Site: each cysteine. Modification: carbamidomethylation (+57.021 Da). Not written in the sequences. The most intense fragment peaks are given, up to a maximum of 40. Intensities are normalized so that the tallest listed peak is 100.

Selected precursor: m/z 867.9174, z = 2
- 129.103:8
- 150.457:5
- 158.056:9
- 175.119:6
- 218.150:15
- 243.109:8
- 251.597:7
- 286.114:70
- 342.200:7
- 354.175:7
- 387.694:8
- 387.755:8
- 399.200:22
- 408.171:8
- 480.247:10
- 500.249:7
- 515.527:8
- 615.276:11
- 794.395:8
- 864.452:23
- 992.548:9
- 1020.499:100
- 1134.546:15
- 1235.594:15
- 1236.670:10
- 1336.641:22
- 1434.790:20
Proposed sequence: (+43.01)-NQLTTNPENTVFDAK [good]
Mods: carbamylation on the N-terminus | Chemical formula: C73H115N21O28 | Neutral mass: 1733.820 Da | Residues the ladder does not order: P7-V11, F12-D13, A14-K15
What each peak is: 129.103 = y1-H2O, 158.056 = b1, 218.150 = y2, 286.114 = b2, 399.200 = b3, 480.247 = y4, 500.249 = b4, 1020.499 = y9, 1134.546 = y10, 1235.594 = y11, 1336.641 = y12

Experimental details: Species in the dataset: Spodoptera frugiperda and Trichoplusia ni. Sample conditions: strain: High Five; material: cells; extract: tryptic peptides, high pH reversed-phase prefractionated; method: MaxQuant Andromeda peak list, HCD FTMS. enzyme=trypsin. The peak lists were processed by MaxQuant, which moves fragments of known charge to their 1+ m/z.